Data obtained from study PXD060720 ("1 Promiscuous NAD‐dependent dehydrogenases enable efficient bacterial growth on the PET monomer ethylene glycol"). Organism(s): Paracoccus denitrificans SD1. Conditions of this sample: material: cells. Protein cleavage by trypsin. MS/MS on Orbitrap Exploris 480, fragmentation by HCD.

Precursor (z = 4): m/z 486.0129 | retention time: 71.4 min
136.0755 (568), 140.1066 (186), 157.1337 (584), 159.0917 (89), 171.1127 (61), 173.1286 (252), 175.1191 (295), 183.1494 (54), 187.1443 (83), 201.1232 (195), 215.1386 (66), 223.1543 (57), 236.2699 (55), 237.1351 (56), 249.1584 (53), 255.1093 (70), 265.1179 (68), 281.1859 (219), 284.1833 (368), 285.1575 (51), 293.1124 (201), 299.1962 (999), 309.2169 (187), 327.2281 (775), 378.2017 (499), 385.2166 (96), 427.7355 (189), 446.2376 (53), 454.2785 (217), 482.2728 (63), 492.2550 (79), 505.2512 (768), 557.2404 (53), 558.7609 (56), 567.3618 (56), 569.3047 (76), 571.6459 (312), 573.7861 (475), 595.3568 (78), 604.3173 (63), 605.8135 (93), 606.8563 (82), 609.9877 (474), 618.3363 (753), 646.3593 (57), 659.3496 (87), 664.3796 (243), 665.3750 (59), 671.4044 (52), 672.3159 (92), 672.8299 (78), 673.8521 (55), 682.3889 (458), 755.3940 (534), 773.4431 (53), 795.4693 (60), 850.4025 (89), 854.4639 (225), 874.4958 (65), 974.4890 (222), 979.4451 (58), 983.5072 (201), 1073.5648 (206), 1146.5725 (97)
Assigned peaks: 505.2512 -> y4+ | 618.3363 -> y5+ | 136.0755 -> imm Y | 755.3940 -> y6+ | 378.2017 -> y6++ | 573.7861 -> y9++ | 609.9877 -> y15+++ | 682.3889 -> b6+ | 571.6459 -> y14+++ | 175.1191 -> y1+ | 664.3796 -> b6-H2O+ | 854.4639 -> y7+ | 454.2785 -> a4+ | 293.1124 -> internal YE | 983.5072 -> y8+ | 201.1232 -> a2+ | 427.7355 -> y7++ | 1146.5725 -> y9+ | 385.2166 -> b3+ | 159.0917 -> imm W | 492.2550 -> y8++ | 595.3568 -> b5+ | 265.1179 -> internal YE-CO | 482.2728 -> b4+ | 171.1127 -> internal LG | 795.4693 -> b7+ | 567.3618 -> a5+ | 237.1351 -> internal VH | 673.8521 -> y11++
Best candidate: IDRPISIYEVHLGSWR (very high)
Molecular formula: C89H137N25O24
Calculated mass: 1940.0268 Da
Precursor error: -2.2 ppm
Matched intensity: 57%
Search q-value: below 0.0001
From protein: 1,4-alpha-glucan branching enzyme GlgB (glgB, A1BAE8)
Location: 243-258
Neutral mass: 1940.022 Da